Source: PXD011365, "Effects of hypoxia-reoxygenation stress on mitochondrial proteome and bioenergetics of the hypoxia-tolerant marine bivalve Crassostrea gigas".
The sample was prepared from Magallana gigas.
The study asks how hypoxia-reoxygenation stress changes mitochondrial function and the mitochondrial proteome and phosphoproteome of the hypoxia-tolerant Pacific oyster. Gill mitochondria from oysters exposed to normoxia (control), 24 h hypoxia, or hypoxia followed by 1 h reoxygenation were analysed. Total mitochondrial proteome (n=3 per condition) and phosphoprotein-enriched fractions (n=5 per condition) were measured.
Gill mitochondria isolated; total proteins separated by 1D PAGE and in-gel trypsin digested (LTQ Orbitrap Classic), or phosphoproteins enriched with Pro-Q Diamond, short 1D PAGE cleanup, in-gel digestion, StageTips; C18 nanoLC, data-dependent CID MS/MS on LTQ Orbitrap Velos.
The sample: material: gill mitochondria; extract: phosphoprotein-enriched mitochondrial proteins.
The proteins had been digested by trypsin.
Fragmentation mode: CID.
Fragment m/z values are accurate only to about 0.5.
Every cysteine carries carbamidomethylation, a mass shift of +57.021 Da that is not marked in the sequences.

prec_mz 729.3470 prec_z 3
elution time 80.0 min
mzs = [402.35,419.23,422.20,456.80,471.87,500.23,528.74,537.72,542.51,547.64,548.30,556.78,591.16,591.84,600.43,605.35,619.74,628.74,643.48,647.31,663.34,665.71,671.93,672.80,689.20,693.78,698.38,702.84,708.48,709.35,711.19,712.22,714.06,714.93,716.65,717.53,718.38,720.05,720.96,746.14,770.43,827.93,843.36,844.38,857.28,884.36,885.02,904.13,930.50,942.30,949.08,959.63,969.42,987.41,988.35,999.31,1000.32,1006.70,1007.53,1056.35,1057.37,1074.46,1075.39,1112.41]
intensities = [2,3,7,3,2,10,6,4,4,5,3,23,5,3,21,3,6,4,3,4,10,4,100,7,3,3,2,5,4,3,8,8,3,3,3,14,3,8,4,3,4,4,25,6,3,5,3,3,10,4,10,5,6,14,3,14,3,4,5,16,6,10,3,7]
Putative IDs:
  HLYTSPNEGISGSPVDLEDR	confident
Calculated monoisotopic mass: 2185.0287 Da
Backbone bonds with an ion: 9 of 19
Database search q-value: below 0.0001
Precursor neutral mass: 2185.019 Da
Stretches of unproven order: H1-E8, P14-V15, D16-L17, D19-R20
What each peak is:
419.23	y3
647.31	y5
843.36	y7
930.50	y8
987.41	y9
1074.46	y10
537.72	y10^2+
942.30	b8
999.31	b9
500.23	b9^2+
1112.41	b10
556.78	b10^2+
600.43	b11^2+
628.74	b12^2+
671.93	b13^2+
884.36	b17^2+
949.08	b18^2+
969.42	y9-H2O
663.34	b13-H2O^2+
844.38	y7 isotope
988.35	y9 isotope
1000.32	b9 isotope
1075.39	y10 isotope